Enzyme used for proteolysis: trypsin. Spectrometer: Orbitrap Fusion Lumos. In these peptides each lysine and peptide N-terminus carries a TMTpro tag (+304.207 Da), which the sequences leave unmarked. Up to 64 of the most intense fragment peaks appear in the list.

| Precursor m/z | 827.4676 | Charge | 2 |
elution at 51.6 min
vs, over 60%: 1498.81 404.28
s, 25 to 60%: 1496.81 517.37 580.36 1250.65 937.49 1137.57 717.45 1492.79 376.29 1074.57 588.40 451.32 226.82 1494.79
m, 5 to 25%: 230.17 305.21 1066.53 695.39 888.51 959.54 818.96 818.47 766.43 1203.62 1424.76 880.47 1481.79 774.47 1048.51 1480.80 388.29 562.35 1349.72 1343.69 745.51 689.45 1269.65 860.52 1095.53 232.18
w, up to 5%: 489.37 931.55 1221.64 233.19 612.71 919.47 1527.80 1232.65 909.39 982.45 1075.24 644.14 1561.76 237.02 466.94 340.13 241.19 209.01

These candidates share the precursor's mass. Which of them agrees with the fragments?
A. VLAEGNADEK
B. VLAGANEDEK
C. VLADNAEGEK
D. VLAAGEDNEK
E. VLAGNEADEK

A
Number of matched b and y ions: 18 for A, 12 for B, 12 for C, 10 for D and 14 for E.

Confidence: 99%
Fragment annotation:
mz,ion
451.32,y(1)
580.36,y(2)
695.39,y(3)
766.43,y(4)
880.47,y(5)
937.49,y(6)
1066.53,y(7)
1137.57,y(8)
1250.65,y(9)
404.28,b(1)
517.37,b(2)
588.40,b(3)
717.45,b(4)
774.47,b(5)
888.51,b(6)
959.54,b(7)
1074.57,b(8)
1203.62,b(9)
562.35,y(2)-H2O
1232.65,y(9)-H2O
376.29,a(1)
489.37,a(2)
689.45,a(4)
860.52,a(6)
931.55,a(7)
818.47,p-H2O²⁺
818.96,p-NH3²⁺
305.21,cleaved tag